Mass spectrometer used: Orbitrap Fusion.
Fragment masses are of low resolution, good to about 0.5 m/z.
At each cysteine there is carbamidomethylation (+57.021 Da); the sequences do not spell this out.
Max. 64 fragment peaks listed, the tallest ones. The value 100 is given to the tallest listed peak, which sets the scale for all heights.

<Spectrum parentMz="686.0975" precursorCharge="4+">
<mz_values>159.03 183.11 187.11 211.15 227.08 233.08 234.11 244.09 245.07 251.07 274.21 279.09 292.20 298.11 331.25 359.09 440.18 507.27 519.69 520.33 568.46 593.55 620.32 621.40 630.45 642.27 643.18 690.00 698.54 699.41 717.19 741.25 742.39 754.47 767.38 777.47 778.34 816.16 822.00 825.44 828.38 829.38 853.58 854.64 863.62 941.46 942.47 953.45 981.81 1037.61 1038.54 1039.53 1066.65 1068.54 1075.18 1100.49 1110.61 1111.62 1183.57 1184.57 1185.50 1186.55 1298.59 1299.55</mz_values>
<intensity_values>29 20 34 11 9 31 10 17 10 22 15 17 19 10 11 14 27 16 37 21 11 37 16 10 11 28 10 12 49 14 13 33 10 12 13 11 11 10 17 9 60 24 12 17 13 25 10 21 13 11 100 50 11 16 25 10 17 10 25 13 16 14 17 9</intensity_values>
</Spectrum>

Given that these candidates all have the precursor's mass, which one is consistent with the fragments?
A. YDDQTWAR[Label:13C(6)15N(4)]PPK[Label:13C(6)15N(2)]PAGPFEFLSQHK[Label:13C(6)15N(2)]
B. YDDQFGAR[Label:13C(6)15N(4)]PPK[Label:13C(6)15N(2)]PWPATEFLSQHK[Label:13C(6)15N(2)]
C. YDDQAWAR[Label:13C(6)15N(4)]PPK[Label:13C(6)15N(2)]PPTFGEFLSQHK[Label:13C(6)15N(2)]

Best fit: C
How many b and y ions match? 8 for A, 9 for B and 16 for C.

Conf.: 0.99
Marked peaks: 698.54 y12++; 159.03 imm. W; 1075.18 y18++; 1183.57 y10-H2O; 251.07 a2; 953.45 y8; 292.20 y2; 279.09 b2; 1110.61 y19++; 1298.59 y11; 507.27 y4; 620.32 y5; 274.21 y2-H2O; 767.38 y6; 863.62 y15++; 1184.57 y10-H2O iso1; 717.19 y18+++; 1100.49 y9; 1299.55 y11 iso1